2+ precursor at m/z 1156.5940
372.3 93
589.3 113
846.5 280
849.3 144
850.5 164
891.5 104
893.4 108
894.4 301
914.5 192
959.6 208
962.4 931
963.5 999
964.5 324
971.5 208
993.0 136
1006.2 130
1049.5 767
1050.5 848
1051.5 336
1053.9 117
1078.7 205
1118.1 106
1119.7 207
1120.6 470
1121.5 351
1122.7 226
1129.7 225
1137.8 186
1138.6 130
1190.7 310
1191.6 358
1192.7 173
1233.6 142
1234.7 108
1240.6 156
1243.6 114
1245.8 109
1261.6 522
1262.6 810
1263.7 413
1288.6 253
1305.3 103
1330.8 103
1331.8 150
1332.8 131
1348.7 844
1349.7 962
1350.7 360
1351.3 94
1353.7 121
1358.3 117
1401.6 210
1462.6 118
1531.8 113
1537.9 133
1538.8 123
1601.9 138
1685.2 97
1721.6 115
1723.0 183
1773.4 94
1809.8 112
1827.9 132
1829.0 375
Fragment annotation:
| m/z | ion |
|---|---|
| 372.3 | b3 |
| 846.5 | y7 |
| 893.4 | b8-H2O |
| 914.5 | y16^2 |
| 959.6 | y8 |
| 1240.6 | b11 |
| 1288.6 | y11 |
| 1353.7 | b12 |
| 1401.6 | y12 |
| 1537.9 | b14 |
| 1538.8 | b14 13C |
| 1601.9 | y14 |
| 1809.8 | y16-H2O |
| 1827.9 | y16 |
Interpretation: LEELPEAELESLLAQIEEEK
How sure: 90%
Other contenders: none close
Calculated mass: 2311.1683 Da
Precursor error: +2.2 ppm
Intensity explained: 13%
Source protein: Uncharacterized protein (KP509_21G052900, A0A8T2SDC6)
Residues: 165-184
Measured neutral mass: 2311.173 Da
Stretches of unproven order: L1-E3, P5-E6, A7-E8, E10-S11, Q15-K20

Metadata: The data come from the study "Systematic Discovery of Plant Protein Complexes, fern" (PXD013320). The sample material stems from Ceratopteris richardii. Frozen fronds powdered, extracted in Tris/NaCl/NP40 buffer, fractionated by SEC (BioSep SEC-s4000), SP3 bead digestion with trypsin, C18 desalting, Orbitrap Fusion data-dependent CID, 75 min gradient. Sample details: run type: fraction series; material: frond extract; extract: native extract, size exclusion chromatography. Cleaved with trypsin. Spectra from Orbitrap Fusion. MS2 resolution: low (0.5 m/z tolerance).